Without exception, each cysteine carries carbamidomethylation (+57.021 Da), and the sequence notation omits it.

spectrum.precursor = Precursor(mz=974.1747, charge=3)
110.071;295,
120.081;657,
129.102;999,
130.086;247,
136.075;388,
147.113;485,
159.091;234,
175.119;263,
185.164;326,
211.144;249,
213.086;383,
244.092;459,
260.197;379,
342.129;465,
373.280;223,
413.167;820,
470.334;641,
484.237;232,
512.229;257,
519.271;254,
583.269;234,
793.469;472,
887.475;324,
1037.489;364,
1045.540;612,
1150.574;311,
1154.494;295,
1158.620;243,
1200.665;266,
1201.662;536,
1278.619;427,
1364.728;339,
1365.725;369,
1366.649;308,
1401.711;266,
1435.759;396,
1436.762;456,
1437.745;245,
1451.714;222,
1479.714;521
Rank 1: LVENHLDSEIQKLDQIGEDELELLK (strong)
Mods: none
Mass error: -1.9 ppm
Explained intensity: 33%
Bonds covered: 9 of 24
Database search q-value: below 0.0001
Species: Mus musculus
Residues whose order the peaks leave open: L1-E9, K12-L13, D14-Q15, G17-E22
Peaks accounted for: 147.113 (y1) | 260.197 (y2) | 373.280 (y3) | 1045.540 (y9) | 1158.620 (y10) | 1401.711 (y12) | 1037.489 (b9) | 1150.574 (b10) | 1278.619 (b11) | 129.102 (y1-H2O) | 130.086 (y1-NH3) | 185.164 (a2) | 110.071 (imm. H)

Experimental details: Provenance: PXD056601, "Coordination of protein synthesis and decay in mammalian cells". Sample source (organism): Mus musculus. Proteins were proteolysed with trypsin. Instrument: Orbitrap Exploris 480, HCD.